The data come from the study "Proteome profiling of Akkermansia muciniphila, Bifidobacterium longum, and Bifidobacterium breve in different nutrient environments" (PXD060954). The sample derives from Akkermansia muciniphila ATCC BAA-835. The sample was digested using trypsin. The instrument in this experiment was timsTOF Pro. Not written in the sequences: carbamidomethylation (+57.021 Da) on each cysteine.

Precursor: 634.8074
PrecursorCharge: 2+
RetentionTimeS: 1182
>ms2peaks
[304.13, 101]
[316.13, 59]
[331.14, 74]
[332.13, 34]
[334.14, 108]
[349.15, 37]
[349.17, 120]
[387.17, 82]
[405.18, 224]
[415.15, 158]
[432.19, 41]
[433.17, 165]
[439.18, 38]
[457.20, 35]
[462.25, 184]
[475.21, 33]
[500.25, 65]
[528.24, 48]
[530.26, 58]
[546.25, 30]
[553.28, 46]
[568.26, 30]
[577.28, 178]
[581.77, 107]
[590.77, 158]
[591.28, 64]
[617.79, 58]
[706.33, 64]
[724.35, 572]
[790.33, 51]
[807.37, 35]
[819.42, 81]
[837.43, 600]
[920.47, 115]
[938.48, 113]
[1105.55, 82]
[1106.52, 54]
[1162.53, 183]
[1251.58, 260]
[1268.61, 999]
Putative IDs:
  ANYT(-h2o)LFDLSDK (0.70)
  anything else (0.30)
Identified fragments:
b3-18 331.14
b3 349.15
y3 349.17
b4-17 415.15
b4 432.19
y4 462.25
b5-17 528.24
y5 577.28
y10-17(2+) 590.77
y6-18 706.33
y6 724.35
b7-17 790.33
b7 807.37
y7-18 819.42
y7 837.43
parent 1268.61